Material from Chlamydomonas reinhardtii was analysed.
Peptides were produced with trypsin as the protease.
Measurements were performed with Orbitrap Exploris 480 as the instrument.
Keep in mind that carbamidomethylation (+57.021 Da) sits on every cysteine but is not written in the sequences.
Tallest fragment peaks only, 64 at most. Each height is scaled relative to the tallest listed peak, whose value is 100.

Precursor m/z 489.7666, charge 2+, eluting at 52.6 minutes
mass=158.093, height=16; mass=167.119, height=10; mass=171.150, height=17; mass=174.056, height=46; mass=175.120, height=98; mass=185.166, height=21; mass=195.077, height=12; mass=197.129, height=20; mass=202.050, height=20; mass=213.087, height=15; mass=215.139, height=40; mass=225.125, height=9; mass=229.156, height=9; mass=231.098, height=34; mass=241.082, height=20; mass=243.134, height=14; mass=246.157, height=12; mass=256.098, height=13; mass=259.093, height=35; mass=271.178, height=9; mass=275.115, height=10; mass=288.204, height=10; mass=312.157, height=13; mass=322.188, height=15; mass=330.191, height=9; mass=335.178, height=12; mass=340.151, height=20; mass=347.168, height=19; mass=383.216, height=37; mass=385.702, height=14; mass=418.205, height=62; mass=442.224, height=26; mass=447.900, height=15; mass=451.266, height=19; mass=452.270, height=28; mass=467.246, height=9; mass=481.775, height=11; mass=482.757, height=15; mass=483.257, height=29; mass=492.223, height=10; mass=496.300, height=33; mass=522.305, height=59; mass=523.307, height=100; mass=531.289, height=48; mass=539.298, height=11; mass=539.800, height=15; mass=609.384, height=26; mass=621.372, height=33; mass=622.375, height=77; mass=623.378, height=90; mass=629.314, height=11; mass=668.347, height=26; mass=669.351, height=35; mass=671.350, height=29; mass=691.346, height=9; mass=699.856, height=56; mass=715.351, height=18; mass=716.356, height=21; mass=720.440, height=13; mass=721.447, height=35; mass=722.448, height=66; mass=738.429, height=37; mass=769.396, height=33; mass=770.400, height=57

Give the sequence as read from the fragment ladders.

Neutral mass 977.519 Da (precursor m/z 489.7666, 2+).

The y series goes from the C-terminus, and its starting value is water plus a proton (19.018):
y1 175.120: +156.102 = R
y2 288.204: +113.084 = L/I
y3 451.266: +163.062 = Y
y4 522.305: +71.039 = A
y5 621.372: +99.067 = V
y6 720.440: +99.068 = V
Interval from the last y ion to the full peptide (MH+): 258.09 = a mass that would fit E + E

These singly charged ions give only part of the sequence: [258.09 Da]VVAYLR. Each L may be isoleucine.

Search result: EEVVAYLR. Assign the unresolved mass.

The gap of 258.09 is EE, calculated 258.085.
The peptide's calculated mass is 977.518 Da.

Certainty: confident, 99%
Peak labels: 158.093 -> y1-NH3, 175.120 -> y1, 231.098 -> a2, 241.082 -> b2-H2O, 259.093 -> b2, 271.178 -> y2-NH3, 288.204 -> y2, 340.151 -> b3-H2O, 451.266 -> y3, 522.305 -> y4, 621.372 -> y5, 720.440 -> y6